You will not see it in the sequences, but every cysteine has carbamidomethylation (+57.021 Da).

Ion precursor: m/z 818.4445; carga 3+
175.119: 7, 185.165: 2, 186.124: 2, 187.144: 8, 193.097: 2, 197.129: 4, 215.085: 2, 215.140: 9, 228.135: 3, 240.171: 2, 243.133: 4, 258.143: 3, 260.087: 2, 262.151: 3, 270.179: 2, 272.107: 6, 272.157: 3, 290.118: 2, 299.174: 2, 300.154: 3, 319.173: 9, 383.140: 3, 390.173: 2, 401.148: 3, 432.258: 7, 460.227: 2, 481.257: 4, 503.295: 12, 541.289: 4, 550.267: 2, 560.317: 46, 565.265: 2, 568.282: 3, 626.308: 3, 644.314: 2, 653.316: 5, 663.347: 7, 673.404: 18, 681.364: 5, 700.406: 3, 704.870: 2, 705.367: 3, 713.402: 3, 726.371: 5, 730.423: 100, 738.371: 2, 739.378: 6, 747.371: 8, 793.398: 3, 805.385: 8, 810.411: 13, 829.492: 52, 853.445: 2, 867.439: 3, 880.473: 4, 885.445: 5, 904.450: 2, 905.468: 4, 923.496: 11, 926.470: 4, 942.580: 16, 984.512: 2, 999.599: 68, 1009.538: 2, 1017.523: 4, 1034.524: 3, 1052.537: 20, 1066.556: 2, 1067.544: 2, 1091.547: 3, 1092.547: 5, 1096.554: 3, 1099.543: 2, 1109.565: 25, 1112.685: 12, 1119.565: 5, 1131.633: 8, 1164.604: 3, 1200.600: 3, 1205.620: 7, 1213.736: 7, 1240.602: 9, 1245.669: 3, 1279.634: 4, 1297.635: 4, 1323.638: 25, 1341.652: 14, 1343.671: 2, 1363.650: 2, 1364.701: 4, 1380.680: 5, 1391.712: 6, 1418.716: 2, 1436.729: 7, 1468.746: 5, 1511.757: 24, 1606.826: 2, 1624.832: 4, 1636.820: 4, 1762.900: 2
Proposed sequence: ATHK[Carbamyl]SIELEGMTLGLVGLGAIGSR, probability 90%
Calculated mass: 2452.3108 Da
Protein: Hydroxyacid dehydrogenase (HWQ14_06310, A0A7H8UBS4)
Organism: Enterobacter cloacae
Order not shown by the fragments: A1-K4
Explained peaks: {"y1": 175.12, "int TL-CO": 187.14, "int TL-H2O": 197.13, "int TL": 215.14, "int GLG": 228.14, "int IE": 243.13, "y2": 262.15, "int GMT-H2O": 272.11, "int GMT": 290.12, "int GLGA": 299.17, "int LEG": 300.15, "y3": 319.17, "y4": 432.26, "b4": 481.26, "y5": 503.30, "y6": 560.32, "b5": 568.28, "y7": 673.40, "b6": 681.36, "y8-NH3": 713.40, "y8": 730.42, "b14-H2O^2": 747.37, "b7": 810.41, "y9": 829.49, "b16-H2O^2": 853.45, "b8": 923.50, "y10": 942.58, "y11": 999.60, "b9-H2O": 1034.52, "b9": 1052.54, "b10-H2O": 1091.55, "b10-NH3": 1092.55, "b10": 1109.57, "y12": 1112.69, "y13": 1213.74, "b11": 1240.60, "b12-H2O": 1323.64, "b12": 1341.65, "b13-H2O": 1436.73, "b14": 1511.76, "b15-H2O": 1606.83, "b15": 1624.83}

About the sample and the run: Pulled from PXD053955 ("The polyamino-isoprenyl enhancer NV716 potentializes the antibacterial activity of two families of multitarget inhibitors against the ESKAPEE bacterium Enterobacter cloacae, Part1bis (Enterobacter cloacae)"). Sample: Enterobacter cloacae. The protease used was trypsin. The instrument in this experiment was Q Exactive Plus. Peaks come from MaxQuant's processed lists, in which most multiply charged fragments are given as 1+.